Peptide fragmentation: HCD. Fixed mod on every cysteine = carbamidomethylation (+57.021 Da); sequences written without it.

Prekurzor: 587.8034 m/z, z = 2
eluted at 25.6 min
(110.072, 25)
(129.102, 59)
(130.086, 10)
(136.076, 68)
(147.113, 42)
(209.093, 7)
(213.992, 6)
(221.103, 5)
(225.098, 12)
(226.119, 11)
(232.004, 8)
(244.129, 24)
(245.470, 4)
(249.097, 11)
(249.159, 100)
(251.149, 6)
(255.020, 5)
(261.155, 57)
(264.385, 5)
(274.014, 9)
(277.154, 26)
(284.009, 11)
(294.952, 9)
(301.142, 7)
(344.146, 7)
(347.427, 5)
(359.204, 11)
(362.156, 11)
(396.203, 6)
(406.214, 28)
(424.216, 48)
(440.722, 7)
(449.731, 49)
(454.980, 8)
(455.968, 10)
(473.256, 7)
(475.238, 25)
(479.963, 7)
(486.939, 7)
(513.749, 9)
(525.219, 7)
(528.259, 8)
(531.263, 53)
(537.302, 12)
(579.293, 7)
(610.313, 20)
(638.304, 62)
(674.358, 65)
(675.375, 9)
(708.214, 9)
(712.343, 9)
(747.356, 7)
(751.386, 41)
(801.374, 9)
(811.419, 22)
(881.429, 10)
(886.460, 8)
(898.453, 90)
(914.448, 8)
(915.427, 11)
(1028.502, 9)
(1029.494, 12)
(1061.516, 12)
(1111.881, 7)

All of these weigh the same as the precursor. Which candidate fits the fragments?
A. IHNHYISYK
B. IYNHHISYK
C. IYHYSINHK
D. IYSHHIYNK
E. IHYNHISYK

Option D.

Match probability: 99%
Ion assignments: 147.113 = y1; 261.155 = y2; 424.216 = y3; 537.302 = y4; 674.358 = y5; 811.419 = y6; 406.214 = y6 2+; 898.453 = y7; 449.731 = y7 2+; 1061.516 = y8; 531.263 = y8 2+; 277.154 = b2; 638.304 = b5; 751.386 = b6; 914.448 = b7; 1028.502 = b8; 129.102 = y1-H2O; 130.086 = y1-NH3; 244.129 = y2-NH3; 881.429 = y7-NH3; 440.722 = y7-H2O 2+; 249.159 = a2; 610.313 = a5; 886.460 = a7; 579.293 = parent-NH3 2+; 225.098 = internal SH; 251.149 = internal HI; 344.146 = internal SHH-H2O; 362.156 = internal SHH; 475.238 = internal SHHI; 525.219 = internal YSHH; 528.259 = internal HIYN; 110.072 = imm H; 136.076 = imm Y